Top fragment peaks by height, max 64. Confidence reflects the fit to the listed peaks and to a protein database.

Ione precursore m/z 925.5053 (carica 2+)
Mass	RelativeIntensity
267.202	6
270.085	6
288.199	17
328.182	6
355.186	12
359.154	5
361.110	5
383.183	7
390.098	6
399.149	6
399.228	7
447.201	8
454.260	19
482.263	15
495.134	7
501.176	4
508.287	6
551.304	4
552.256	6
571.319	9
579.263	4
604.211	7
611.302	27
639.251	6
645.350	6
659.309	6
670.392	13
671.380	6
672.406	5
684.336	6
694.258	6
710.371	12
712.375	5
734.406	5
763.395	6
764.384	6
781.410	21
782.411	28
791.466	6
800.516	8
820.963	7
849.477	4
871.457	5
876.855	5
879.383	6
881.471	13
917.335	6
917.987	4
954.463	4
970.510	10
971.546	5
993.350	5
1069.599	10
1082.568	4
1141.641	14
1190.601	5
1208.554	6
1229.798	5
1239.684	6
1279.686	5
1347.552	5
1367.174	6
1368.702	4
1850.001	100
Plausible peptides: {"PGDIVEVAVGDKVPADIR": "45%", "PGDIVEVAVGDKVPADLR": "45%"}
The I/L forms fit the peaks equally well.
Precursor neutral mass: 1848.996 Da
Matched peaks (best match):
288.199,y2
571.319,y5
670.392,y6
1069.599,y10
1239.684,y12
734.406,y14^2
482.263,b5
611.302,b6
710.371,b7
781.410,b8
1279.686,b13
763.395,b8-H2O
1850.001,p

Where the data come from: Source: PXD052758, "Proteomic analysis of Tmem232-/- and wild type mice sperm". Sample source (organism): Mus musculus. Sample conditions: material: sperm from caudal epididymis; time: 8 weeks old; multiplexed genotypes: Tmem232 knockout and wild type. The proteins were cleaved with trypsin. Recorded on timsTOF Pro. Fragments with a clear isotope pattern were recalculated as singly charged ions.